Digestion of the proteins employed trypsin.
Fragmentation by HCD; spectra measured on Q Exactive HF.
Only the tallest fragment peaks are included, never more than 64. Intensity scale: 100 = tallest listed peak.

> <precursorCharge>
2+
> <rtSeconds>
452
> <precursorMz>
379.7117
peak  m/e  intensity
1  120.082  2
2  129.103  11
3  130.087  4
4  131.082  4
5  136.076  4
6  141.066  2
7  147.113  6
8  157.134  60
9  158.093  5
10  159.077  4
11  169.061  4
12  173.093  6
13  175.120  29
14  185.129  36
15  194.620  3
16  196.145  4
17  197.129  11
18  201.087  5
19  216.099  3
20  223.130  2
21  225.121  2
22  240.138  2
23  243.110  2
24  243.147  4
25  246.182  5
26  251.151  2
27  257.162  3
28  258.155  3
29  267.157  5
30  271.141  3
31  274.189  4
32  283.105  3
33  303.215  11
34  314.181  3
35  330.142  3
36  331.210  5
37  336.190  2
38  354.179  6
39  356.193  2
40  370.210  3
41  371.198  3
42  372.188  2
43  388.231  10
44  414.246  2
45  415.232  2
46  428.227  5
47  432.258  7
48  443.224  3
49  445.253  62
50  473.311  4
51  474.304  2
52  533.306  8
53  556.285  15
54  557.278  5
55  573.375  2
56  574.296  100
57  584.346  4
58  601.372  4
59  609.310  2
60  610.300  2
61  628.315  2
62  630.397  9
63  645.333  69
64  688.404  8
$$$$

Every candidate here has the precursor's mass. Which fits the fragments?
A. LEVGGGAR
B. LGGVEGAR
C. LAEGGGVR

LAEGGGVR, labeled C.

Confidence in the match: 99%
Annotated peaks:
175.120: y_1
274.189: y_2
331.210: y_3
388.231: y_4
194.620: y_4++
445.253: y_5
223.130: y_5++
574.296: y_6
645.333: y_7
185.129: b_2
371.198: b_4
158.093: y_1-NH3
257.162: y_2-NH3
314.181: y_3-NH3
428.227: y_5-NH3
556.285: y_6-H2O
157.134: a_2
173.093: internal-AE-CO
201.087: internal-AE
271.141: internal-GGGV